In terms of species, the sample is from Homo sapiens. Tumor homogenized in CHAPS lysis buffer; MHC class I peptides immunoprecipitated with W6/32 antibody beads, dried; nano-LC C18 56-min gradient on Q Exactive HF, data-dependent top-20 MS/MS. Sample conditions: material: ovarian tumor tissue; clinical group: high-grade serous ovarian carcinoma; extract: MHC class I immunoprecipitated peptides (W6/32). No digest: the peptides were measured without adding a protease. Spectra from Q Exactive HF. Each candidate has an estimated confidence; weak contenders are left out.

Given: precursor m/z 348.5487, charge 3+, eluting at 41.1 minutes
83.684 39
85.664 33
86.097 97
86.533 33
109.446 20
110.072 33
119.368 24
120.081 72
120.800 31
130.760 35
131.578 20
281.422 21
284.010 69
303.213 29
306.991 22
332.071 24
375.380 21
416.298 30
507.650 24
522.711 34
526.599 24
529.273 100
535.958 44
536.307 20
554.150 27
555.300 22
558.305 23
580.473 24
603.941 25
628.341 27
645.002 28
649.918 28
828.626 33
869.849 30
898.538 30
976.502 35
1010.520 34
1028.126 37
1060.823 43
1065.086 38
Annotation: {"303.21": "y2 +KR", "416.30": "y3 +L", "529.27": "b5", "628.34": "b6 +V", "86.10": "imm L/I"}
Putative peptide: GRLSDVLKR
Chance of being right: 90%
Alternative assignments: none in contention
Modifications: none
Formula: C44H82N16O13
Calculated mass: 1042.6247 Da
Intensity explained: 20%
Bond coverage: 3 of 8
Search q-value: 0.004
Protein: E3 ubiquitin-protein ligase TRIP12 (TRIP12, Q14669)
Organism: Homo sapiens